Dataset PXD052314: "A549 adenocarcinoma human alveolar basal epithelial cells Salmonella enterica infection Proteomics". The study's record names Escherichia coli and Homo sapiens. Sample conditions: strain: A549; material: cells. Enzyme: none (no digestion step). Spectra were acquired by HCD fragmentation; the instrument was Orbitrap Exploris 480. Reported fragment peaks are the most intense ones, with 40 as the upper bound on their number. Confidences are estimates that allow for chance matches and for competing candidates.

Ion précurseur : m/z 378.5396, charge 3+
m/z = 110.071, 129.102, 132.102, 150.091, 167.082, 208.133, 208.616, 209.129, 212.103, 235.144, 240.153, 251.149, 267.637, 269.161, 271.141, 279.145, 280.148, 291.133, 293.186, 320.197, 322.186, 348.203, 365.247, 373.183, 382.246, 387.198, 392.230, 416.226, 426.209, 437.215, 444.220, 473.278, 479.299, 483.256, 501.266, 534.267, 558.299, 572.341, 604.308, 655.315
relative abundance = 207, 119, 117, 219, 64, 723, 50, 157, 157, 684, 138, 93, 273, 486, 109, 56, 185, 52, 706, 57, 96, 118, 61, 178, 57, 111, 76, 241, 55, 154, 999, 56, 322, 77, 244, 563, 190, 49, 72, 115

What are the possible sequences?
SREAPNPIHL [almost certain, 99%]

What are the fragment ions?
b4 = 444.220 | y2 = 269.161 | y4 = 479.299 | a4 = 416.226 | imm(H) = 110.071 | b3 = 373.183 | y4^2 = 240.153 | int PIH = 348.203 | y1 = 132.102 | b6 = 655.315 | b5^2 = 271.141 | y2-H2O = 251.149 | y3 = 382.246 | b4-H2O = 426.209

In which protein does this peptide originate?
Eukaryotic translation initiation factor 3 subunit F (EIF3F, O00303, Homo sapiens), residues 191 to 200.

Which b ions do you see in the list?
b3, b4, b5 and b6.

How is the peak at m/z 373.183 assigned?
The peak at m/z 373.183 is assigned to b3, which represents the first 3 residues (SRE), charge 1+.

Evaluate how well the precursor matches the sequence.
The calculated m/z comes out at 378.5402, for an error of -1.7 ppm.